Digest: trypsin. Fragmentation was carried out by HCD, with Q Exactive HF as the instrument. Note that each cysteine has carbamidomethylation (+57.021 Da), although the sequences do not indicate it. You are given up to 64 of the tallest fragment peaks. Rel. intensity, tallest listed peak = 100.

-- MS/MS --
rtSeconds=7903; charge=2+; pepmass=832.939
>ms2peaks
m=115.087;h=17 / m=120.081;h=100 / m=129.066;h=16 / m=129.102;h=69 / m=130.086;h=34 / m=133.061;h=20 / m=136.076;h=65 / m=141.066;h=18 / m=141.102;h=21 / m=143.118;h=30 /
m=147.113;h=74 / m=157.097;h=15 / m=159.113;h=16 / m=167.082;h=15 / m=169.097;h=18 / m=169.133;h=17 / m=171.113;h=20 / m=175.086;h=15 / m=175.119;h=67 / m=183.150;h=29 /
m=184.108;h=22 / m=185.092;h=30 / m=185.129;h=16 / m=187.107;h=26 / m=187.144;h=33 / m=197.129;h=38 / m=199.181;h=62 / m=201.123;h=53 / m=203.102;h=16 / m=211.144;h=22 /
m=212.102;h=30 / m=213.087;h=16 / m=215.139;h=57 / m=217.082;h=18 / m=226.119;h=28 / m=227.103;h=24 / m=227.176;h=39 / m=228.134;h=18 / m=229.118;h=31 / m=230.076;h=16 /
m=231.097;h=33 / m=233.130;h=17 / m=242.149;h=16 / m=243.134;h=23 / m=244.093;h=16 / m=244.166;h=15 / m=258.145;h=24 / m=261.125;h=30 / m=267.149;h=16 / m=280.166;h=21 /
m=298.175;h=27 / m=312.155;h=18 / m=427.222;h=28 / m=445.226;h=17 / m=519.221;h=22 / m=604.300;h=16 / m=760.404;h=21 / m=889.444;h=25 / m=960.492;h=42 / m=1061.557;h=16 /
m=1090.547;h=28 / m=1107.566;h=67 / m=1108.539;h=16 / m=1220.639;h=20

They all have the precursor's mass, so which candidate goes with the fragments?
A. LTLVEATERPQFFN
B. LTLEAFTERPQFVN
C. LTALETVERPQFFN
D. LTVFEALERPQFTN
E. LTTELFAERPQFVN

It is E, LTTELFAERPQFVN. Matched b and y fragment ions: 2 for A, 7 for B, 2 for C, 2 for D and 10 for E.

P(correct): 99%
Peaks accounted for: 120.081 [F immonium]; 133.061 [y1+]; 187.144 [a2+]; 197.129 [b2-H2O+]; 215.139 [b2+]; 298.175 [b3-H2O+]; 427.222 [b4-H2O+]; 445.226 [b4+]; 604.300 [y5+]; 760.404 [y6+]; 889.444 [y7+]; 960.492 [y8+]; 1061.557 [b9+]; 1090.547 [y9-NH3+]; 1107.566 [y9+]; 1220.639 [y10+]